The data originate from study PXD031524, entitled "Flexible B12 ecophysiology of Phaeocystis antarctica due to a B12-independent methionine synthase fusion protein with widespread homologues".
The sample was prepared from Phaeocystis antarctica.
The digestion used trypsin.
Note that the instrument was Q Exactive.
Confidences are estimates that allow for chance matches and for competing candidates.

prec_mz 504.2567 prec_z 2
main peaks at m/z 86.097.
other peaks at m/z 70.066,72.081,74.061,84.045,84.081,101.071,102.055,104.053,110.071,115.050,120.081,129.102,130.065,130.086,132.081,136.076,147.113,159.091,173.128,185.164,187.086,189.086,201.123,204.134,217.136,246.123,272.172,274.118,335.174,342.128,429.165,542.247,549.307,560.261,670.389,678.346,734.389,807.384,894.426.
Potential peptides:
1) ISEETLMGK [near certain, 99%]
Modifications: none; Calculated mass: 1006.5005 Da; Precursor mass error: -1.6 ppm; Share of listed intensity explained: 59%; Bond coverage: 8 of 8; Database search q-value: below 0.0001; Protein: 60S acidic ribosomal protein P0 (PANT1444_LOCUS3952, A0A7S0E6J0); Residues: 204-212; Neutral mass: 1006.499 Da
What each peak is: 74.061 [imm(T)]; 84.045 [imm(E-H2O)]; 84.081 [imm(K-NH3)]; 86.097 [imm(L/I)]; 102.055 [imm(E)]; 104.053 [imm(M)]; 129.102 [y1-H2O]; 130.086 [y1-NH3]; 147.113 [y1]; 173.128 [a2]; 201.123 [b2]; 204.134 [y2]; 335.174 [y3]; 542.247 [b5-H2O]; 549.307 [y5]; 560.261 [b5]; 678.346 [y6]; 807.384 [y7]; 894.426 [y8]